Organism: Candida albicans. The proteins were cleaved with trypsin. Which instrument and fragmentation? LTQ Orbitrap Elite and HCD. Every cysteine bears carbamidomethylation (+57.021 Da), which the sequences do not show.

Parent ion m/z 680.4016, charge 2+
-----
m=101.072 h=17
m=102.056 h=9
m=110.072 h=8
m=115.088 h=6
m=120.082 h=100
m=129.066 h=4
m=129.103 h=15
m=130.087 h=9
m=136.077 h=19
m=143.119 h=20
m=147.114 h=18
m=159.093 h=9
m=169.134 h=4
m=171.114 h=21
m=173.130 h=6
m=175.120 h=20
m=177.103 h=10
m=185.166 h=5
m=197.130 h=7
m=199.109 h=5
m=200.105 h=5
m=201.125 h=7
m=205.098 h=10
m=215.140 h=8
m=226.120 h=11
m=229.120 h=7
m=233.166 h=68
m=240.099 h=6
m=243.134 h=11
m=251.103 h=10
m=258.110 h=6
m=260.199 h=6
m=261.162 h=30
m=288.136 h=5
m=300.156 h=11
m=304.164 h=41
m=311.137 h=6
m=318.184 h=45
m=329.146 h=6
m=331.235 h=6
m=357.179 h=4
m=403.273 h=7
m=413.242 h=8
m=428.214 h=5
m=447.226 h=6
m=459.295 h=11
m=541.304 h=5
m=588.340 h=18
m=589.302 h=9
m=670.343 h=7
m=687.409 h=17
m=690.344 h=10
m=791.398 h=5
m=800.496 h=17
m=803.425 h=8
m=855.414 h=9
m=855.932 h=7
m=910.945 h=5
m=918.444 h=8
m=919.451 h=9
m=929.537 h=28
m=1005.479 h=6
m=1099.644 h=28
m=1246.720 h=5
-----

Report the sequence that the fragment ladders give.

In neutral form, the 2+ precursor at m/z 680.4016 has a mass of 1358.789 Da.

y fragments, read from the C-terminus, starting with one water and one proton (19.018):
y1 147.114: +128.096 = K
y2 260.199: +113.085 = L/I
y3 331.235: +71.036 = A
y4 459.295: +128.060 = Q
y5 588.340: +129.045 = E
y6 687.409: +99.069 = V
y7 800.496: +113.087 = L/I
y8 929.537: +129.041 = E
y10 1099.644: +170.107 = a gap that could be A + V, or G + L/I
y11 1246.720: +147.076 = F
Gap between the last y ion and the whole peptide (MH+): 113.08 = L/I

b series from the N-terminal end, starting value H+ (1.007):
b2 261.162: +260.155 = a gap that could be F + L/I
b3 318.184: +57.022 = G

Given the precursor mass, the b ion at 318.184 and the y ion at 929.537 break bonds that are 113.08 apart: L/I

So the match is IFGIELVEQAIK, and its mass works out to 1358.781 Da. The ladders do not distinguish L from I.

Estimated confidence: secure
Peak annotations:
| m/z | ion |
|---|---|
| 147.114 | y(1) |
| 260.199 | y(2) |
| 331.235 | y(3) |
| 459.295 | y(4) |
| 588.340 | y(5) |
| 687.409 | y(6) |
| 800.496 | y(7) |
| 929.537 | y(8) |
| 1099.644 | y(10) |
| 1246.720 | y(11) |
| 261.162 | b(2) |
| 318.184 | b(3) |
| 129.103 | y(1)-H2O |
| 130.087 | y(1)-NH3 |
| 233.166 | a(2) |
| 143.119 | int(GI-CO) |
| 171.114 | int(GI) |
| 177.103 | int(FG-CO) |
| 200.105 | int(QA) |
| 201.125 | int(VE-CO) |
| 205.098 | int(FG) |
| 215.140 | int(IE-CO) |
| 229.120 | int(VE) |
| 240.099 | int(EQ-H2O) |
| 243.134 | int(IE) |
| 258.110 | int(EQ) |
| 300.156 | int(GIE) |
| 311.137 | int(EQA-H2O) |
| 329.146 | int(EQA) |
| 357.179 | int(VEQ) |
| 413.242 | int(GIEL) |
| 428.214 | int(VEQA) |
| 447.226 | int(FGIE) |
| 101.072 | immonium Q |
| 102.056 | immonium E |
| 120.082 | immonium F |